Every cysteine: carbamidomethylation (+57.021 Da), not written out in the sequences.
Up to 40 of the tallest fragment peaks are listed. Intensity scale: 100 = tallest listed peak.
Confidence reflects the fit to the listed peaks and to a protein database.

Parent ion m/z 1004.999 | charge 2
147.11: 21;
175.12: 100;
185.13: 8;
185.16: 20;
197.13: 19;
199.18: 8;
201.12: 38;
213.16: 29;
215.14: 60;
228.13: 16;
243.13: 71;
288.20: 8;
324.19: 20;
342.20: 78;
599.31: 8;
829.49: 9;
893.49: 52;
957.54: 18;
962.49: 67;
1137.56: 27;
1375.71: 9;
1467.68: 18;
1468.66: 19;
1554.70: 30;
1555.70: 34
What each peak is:
ion	m/z
y1+ +R	175.12
y2+ +L	288.20
y7+	893.49
y9+ +DE	1137.56
y12+ +SEN	1467.68
y13+ +S	1554.70
b2+ +EI	243.13
b3+ +V	342.20
y7-CH4SO+	829.49
b3-H2O+	324.19
a2+	215.14
int(IV-CO)	185.16
int(PV)	197.13
int(LS)	201.12
int(IV)	213.16
y13+ 13C	1555.70
Candidates:
#1 EIVLSSENDEPVVM(+15.99)YLR (99%)
Elemental formula: C87H141N21O31S
Intensity explained: 78%
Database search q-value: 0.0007

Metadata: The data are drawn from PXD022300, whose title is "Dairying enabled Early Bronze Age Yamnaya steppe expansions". Sample conditions: organism: Homo sapiens; material: dental calculus (ancient). The digesting enzyme was trypsin. Recorded on Q Exactive HF.